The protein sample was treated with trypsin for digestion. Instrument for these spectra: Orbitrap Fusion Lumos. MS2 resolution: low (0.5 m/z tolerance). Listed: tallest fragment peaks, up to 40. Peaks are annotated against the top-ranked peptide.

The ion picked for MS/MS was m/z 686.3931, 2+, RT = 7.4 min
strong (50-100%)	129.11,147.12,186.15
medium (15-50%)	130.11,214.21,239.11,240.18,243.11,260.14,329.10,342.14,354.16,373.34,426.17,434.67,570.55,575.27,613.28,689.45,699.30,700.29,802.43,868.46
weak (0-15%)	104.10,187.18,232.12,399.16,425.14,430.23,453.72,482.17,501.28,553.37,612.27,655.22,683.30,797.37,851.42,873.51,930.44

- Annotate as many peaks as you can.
  147.12  y1 +K
260.14  y2 +I
373.34  y3 +L
575.27  y5 +AM
689.45  y6 +N
802.43  y7 +L
873.51  y8 +A
501.28  y9++ +Q
683.30  b6
797.37  b7 +N
868.46  b8 +A
129.11  y1-H2O
243.11  y2-NH3
239.11  b2-H2O
354.16  b3-NH3
482.17  b4-NH3
553.37  b5-NH3
851.42  b8-NH3
104.10  imm(M)

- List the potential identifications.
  {"KQNQALNAMLIK": 0.99}

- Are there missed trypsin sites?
  1 in total, after K1.

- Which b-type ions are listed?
  b6, b7 and b8.